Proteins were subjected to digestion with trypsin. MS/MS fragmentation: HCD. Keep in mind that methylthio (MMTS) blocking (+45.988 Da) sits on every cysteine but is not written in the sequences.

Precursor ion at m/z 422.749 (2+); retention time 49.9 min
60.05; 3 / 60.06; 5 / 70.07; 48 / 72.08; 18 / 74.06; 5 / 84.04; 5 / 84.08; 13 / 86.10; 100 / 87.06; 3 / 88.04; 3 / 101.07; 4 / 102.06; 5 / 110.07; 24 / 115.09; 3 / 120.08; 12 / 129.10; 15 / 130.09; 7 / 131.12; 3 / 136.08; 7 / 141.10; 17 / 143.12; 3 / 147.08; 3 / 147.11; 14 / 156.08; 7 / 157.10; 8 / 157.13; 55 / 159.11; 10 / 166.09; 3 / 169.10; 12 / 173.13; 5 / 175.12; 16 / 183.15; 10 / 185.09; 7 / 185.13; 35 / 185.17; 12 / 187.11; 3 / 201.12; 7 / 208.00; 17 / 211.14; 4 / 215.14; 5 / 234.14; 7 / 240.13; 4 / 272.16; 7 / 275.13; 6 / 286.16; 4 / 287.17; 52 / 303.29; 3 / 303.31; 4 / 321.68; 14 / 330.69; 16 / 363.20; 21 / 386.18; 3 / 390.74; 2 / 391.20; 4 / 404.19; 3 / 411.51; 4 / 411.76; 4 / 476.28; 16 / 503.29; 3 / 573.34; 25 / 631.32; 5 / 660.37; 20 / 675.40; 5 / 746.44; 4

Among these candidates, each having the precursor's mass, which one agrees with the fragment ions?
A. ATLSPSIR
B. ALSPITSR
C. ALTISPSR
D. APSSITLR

B. For the b and y ions, the match counts are 1 for A, 9 for B, 4 for C and 2 for D.

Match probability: 95%
Peak assignments:
m/z 86.10: L/I immonium
m/z 157.13: a2+
m/z 287.17: y5++
m/z 70.07: P immonium
m/z 185.13: b2+
m/z 573.34: y5+
m/z 363.20: y3+
m/z 660.37: y6+
m/z 330.69: y6++
m/z 175.12: y1+
m/z 476.28: y4+
m/z 321.68: y6-H2O++
m/z 183.15: PI-CO internal
m/z 157.10: SP-CO internal
m/z 185.09: SP internal
m/z 201.12: LS internal
m/z 272.16: b3+
m/z 215.14: IT internal
m/z 173.13: LS-CO internal
m/z 74.06: T immonium
m/z 211.14: PI internal
m/z 60.05: S immonium